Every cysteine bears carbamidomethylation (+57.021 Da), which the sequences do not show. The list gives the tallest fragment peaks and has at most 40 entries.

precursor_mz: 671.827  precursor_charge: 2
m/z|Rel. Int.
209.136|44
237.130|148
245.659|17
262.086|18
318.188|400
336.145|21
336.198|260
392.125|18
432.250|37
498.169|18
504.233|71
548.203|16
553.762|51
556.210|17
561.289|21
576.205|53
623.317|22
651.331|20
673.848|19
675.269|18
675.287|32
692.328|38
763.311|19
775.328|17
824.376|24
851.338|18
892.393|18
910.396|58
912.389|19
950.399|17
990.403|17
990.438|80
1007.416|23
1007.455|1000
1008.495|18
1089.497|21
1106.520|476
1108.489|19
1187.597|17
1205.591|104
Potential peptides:
#1 HVVPSMMEVSAR [confident]
Mods: none | Chemical formula: C56H95N17O17S2 | Share of listed intensity explained: 88% | Backbone bonds with an ion: 7 of 11 | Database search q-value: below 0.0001 | Neutral mass: 1341.639 Da
Ion assignments: {"a2+": 209.14, "b2+": 237.13, "b3-H2O+": 318.19, "b3+": 336.20, "int MME": 392.13, "y4+": 432.25, "y9++": 504.23, "y10++": 553.76, "y5+": 561.29, "int PSMME": 576.21, "b6+": 651.33, "int PSMMEV": 675.27, "y6+": 692.33, "y8-H2O+": 892.39, "y8+": 910.40, "y9-NH3+": 990.44, "y9+": 1007.46, "y10-NH3+": 1089.50, "y10+": 1106.52, "y11+": 1205.59}

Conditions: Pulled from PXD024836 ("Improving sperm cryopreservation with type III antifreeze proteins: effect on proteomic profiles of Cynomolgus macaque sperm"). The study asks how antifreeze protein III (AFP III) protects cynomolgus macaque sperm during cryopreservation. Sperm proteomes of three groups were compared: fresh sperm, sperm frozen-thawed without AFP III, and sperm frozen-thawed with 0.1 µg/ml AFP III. Sample details: organism: Macaca fascicularis; material: sperm. The protease used was trypsin. The peptides were measured on timsTOF Pro.